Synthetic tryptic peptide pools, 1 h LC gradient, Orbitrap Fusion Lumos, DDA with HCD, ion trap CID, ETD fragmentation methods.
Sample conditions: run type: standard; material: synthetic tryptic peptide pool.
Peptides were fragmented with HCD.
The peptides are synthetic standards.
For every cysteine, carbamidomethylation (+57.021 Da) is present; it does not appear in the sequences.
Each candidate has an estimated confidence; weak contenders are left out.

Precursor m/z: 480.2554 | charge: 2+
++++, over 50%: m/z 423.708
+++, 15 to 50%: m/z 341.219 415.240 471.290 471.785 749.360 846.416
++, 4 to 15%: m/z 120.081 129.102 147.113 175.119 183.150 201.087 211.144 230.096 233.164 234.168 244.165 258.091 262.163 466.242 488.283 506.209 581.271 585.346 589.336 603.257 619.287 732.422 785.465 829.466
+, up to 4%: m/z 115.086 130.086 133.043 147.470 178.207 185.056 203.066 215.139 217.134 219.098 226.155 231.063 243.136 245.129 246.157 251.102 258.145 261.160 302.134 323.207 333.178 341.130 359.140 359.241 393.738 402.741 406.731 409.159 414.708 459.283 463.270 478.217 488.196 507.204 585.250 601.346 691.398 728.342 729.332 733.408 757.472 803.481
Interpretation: IPCTFPPK, 0.99
Modifications: only the fixed ones | Elemental formula: C45H70N10O11S | Cleavages seen: 7 of 7 | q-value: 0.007 | Precursor neutral mass: 958.496 Da
Fragment annotation:
- 423.71: y7++
- 341.22: y3
- 846.42: y7
- 749.36: y6
- 120.08: immonium F
- 244.17: y2
- 506.21: internal-PCTF
- 183.15: a2
- 589.34: y5
- 147.11: y1
- 211.14: b2
- 258.09: internal-PC
- 129.10: y1-H2O
- 603.26: internal-PCTFP
- 619.29: b5
- 230.10: internal-PC-CO
- 488.28: y4
- 323.21: y3-H2O
- 217.13: internal-FP-CO
- 414.71: y7-H2O++
- 359.14: internal-PCT
- 226.16: y2-H2O
- 130.09: y1-NH3
- 245.13: internal-FP
- 133.04: immonium C(cam)